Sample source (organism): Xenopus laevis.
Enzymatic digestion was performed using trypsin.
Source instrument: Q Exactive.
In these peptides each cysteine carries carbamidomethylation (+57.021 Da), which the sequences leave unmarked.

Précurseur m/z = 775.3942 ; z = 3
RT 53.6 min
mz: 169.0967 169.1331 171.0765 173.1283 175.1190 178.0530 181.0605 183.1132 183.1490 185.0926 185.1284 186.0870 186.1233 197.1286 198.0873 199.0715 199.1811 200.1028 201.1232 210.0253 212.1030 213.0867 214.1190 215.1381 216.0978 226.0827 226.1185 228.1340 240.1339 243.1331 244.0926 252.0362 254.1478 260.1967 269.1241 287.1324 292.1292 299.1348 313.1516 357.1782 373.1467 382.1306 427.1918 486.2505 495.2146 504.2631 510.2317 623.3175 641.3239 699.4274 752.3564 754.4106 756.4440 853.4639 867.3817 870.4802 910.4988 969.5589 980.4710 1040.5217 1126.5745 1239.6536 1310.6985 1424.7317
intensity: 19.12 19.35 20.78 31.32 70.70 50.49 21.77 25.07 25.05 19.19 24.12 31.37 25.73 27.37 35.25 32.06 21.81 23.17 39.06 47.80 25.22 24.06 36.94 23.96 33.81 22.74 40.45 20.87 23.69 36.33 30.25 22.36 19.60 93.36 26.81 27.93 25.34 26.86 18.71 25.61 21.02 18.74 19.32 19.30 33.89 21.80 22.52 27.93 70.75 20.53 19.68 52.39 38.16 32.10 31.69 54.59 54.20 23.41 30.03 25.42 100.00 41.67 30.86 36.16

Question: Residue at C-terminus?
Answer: Lysine, symbol K.

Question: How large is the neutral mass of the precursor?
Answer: First m/z − 1.00728, then × 3: 2323.161 Da.

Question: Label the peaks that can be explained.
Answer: 260.20 is y2, 269.12 is b3-H2O, 287.13 is b3, 357.18 is internal-LEN, 427.19 is b5-H2O, 486.25 is y4-H2O, 504.26 is y4, 623.32 is y5-H2O, 641.32 is y5, 754.41 is y6, 853.46 is y7, 910.50 is y8, 1126.57 is y10, 1239.65 is y11, 1310.70 is y12, 1424.73 is y13

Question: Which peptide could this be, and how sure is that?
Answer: SAQSALENVNAISEGVLHEDLK, good

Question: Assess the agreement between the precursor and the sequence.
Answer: -2.1 ppm, based on a calculated m/z of 775.3958.

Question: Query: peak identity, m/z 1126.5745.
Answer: The ion at m/z 1126.5745 is y10, corresponding to the last 10 residues (SEGVLHEDLK), charge 1+.